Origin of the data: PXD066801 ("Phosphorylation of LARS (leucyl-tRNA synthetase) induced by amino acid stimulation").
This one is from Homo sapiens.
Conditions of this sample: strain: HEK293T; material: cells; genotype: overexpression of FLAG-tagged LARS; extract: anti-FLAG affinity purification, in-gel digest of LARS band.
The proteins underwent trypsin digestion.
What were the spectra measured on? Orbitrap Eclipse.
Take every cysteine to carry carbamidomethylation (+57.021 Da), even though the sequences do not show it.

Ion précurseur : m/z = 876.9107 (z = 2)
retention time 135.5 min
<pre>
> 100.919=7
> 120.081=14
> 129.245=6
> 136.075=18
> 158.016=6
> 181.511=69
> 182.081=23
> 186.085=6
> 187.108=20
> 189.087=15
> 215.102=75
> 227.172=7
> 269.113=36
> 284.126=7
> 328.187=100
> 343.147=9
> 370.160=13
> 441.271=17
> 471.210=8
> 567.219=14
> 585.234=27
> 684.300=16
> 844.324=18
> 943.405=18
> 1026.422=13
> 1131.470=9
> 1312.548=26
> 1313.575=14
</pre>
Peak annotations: [(182.081, "y1 +Y"), (269.113, "y2 +S"), (370.160, "y3 +T"), (1312.548, "y11"), (215.102, "b2 +DV"), (328.187, "b3 +L"), (441.271, "b4 +L"), (187.108, "a2"), (189.087, "TS internal"), (284.126, "PGE internal"), (585.234, "PGEWD internal"), (684.300, "PGEWDV internal"), (136.075, "imm(Y)")]
Peptide call: DVLLPGEWDVCVTSY
Confidence: 90%
Elemental formula: C79H117N17O26S
Mass error: -0.5 ppm
Bond coverage: 6 of 14
Protein: SWI/SNF-related matrix-associated actin-dependent regulator of chromatin subfamily A member 5 (SMARCA5, O60264)
Position in protein: 273-287
Order not shown by the fragments: D1-V2, P5-V12